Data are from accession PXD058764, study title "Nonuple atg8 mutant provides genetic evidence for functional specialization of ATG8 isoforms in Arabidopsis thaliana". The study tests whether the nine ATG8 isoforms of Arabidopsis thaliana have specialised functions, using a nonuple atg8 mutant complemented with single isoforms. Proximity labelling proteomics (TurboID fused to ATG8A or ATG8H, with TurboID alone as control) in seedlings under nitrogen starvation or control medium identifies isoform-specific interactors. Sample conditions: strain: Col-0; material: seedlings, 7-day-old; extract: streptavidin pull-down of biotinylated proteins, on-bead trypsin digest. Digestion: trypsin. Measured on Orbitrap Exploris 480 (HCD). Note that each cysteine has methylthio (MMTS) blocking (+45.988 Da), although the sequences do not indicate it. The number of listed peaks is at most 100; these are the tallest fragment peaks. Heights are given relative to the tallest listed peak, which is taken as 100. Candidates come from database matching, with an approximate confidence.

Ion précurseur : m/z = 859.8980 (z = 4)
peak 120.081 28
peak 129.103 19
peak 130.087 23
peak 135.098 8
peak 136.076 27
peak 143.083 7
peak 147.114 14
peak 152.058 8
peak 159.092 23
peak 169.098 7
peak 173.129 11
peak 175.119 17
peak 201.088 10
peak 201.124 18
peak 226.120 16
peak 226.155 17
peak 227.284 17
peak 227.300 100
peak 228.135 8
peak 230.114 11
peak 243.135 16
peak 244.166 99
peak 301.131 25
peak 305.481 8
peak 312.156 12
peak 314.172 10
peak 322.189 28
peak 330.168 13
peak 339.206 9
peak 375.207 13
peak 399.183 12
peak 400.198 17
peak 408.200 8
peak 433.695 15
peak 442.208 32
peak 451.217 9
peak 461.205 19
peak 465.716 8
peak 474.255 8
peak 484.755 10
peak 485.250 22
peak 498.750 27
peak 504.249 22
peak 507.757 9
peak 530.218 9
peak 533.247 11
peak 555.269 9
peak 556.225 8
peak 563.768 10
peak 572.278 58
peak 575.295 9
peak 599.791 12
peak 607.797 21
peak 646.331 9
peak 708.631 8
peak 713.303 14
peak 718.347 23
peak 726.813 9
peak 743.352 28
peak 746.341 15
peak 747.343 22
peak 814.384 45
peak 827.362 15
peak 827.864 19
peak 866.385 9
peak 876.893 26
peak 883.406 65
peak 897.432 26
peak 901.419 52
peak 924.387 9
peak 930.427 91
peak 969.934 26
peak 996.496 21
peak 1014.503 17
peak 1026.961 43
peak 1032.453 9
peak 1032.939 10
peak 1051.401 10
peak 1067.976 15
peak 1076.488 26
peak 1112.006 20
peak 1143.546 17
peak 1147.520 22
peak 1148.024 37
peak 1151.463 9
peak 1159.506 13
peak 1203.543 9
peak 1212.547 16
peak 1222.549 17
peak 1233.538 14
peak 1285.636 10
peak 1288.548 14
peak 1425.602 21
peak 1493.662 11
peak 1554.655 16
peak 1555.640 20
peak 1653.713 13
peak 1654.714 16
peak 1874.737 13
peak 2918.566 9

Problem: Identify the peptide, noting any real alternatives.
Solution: ALHYSGNASLEAAVNWVVEHENDPDVDEMPK (99%)

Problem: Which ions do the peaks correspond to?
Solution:
147.114: y1+
244.166: y2+
375.207: y3+
504.249: y4+
718.347: y6+
930.427: y8+
465.716: y8++
1159.506: y10+
1288.548: y11+
1425.602: y12+
713.303: y12++
1554.655: y13+
1653.713: y14+
827.362: y14++
876.893: y15++
969.934: y16++
1026.961: y17++
1076.488: y18++
1112.006: y19++
1147.520: y20++
322.189: b3+
485.250: b4+
572.278: b5+
743.352: b7+
814.384: b8+
901.419: b9+
451.217: b9++
1014.503: b10+
507.757: b10++
1143.546: b11+
607.797: b12++
1285.636: b13+
129.103: y1-H2O+
130.087: y1-NH3+
226.155: y2-H2O+
1067.976: y18-NH3++
1203.543: y21-NH3++
399.183: b8-NH3++
883.406: b9-H2O+
442.208: b9-H2O++
996.496: b10-H2O+
498.750: b10-H2O++
563.768: b11-NH3++
143.083: internal AA
173.129: internal SL-CO
201.088: internal EA
201.124: internal SL
243.135: internal LE
301.131: internal HY
312.156: internal PDV
314.172: internal LEA
330.168: internal SLE
400.198: internal VNW
556.225: internal PDVDE
136.076: immonium Y
159.092: immonium W
827.864: y14++ isotope
1148.024: y20++ isotope
1654.714: y14+ isotope

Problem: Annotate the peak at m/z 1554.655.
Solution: The ion y13+ gives the peak at m/z 1554.655; it corresponds to the last 13 residues (EHENDPDVDEMPK), charge 1+.